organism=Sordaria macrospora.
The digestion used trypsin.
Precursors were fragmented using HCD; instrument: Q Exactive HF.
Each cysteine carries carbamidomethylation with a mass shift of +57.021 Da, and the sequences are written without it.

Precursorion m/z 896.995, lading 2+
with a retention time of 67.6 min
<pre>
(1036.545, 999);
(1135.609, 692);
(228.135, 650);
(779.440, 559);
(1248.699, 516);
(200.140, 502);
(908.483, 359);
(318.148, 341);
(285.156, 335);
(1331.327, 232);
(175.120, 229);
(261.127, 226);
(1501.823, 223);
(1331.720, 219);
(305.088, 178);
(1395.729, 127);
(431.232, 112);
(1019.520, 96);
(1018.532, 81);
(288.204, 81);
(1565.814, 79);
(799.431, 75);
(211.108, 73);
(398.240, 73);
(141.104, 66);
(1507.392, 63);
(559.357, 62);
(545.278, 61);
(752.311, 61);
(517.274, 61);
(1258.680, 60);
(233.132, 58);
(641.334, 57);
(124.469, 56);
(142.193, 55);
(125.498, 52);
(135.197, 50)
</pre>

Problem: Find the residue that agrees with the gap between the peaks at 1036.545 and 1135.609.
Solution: Taking the difference yields 99.064, in agreement with valine (V), residue mass 99.068.

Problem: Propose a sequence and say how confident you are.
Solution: NIGLM[Oxidation]LVQEGYATVIR [fairly confident]

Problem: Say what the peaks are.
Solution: 175.120 y(1), 200.140 a(2), 211.108 b(2)-NH3, 228.135 b(2), 233.132 internal LM[Oxidation]-CO, 261.127 internal LM[Oxidation], 285.156 b(3), 288.204 y(2), 318.148 internal GLM[Oxidation], 398.240 b(4), 431.232 internal IGLM[Oxidation], 545.278 b(5), 559.357 y(5), 641.334 b(6)-NH3, 779.440 y(7), 908.483 y(8), 1018.532 y(9)-H2O, 1019.520 y(9)-NH3, 1036.545 y(9), 1135.609 y(10), 1248.699 y(11), 1395.729 y(12)

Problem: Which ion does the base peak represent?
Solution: m/z: 1036.545 | Ion: y(9) | Description: the last 9 residues (QEGYATVIR), charge 1+

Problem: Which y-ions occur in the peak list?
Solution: y1, y2, y5, y7, y8, y9, y10, y11 and y12.

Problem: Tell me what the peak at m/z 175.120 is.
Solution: m/z 175.120 is due to y(1), that is, the last residue (R), charge 1+.

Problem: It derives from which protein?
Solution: Probable endonuclease LCL3 (SMACR_05033, A0A8S9A2R0), residues 406 to 421.